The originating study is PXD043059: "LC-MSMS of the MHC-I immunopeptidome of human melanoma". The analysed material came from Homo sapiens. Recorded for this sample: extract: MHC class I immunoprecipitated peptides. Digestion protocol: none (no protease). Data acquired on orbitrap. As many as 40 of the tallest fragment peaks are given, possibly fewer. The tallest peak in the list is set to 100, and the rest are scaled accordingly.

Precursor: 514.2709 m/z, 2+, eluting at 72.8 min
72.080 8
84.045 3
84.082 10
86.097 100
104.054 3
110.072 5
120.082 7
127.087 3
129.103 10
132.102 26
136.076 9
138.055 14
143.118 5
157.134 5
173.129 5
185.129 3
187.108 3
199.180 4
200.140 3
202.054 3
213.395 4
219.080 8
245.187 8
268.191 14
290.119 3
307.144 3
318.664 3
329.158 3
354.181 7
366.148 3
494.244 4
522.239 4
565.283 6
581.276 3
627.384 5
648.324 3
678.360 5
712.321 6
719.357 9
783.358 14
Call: AM(+15.99)AKYMALI 0.99
PTMs: oxidation on M2
Precursor error: +3.0 ppm
Intensity explained: 64%
Backbone bonds with an ion: 6 of 8
Protein: Unconventional myosin-X (MYO10, Q9HD67)
Neutral mass: 1026.527 Da
Order not shown by the fragments: A1-M2, K4-Y5
Peaks accounted for: y1 (132.102); y2 (245.187); b2 (219.080); b3 (290.119); b5 (581.276); b6 (712.321); b7 (783.358); b6-CH4SO (648.324); b7-CH4SO (719.357); int(AL-CO) (157.134); int(AL) (185.129); int(AK) (200.140); int(YMA) (366.148); int(AKYM) (494.244); imm(K-NH3) (84.082); imm(L/I) (86.097); imm(M) (104.054); imm(Y) (136.076)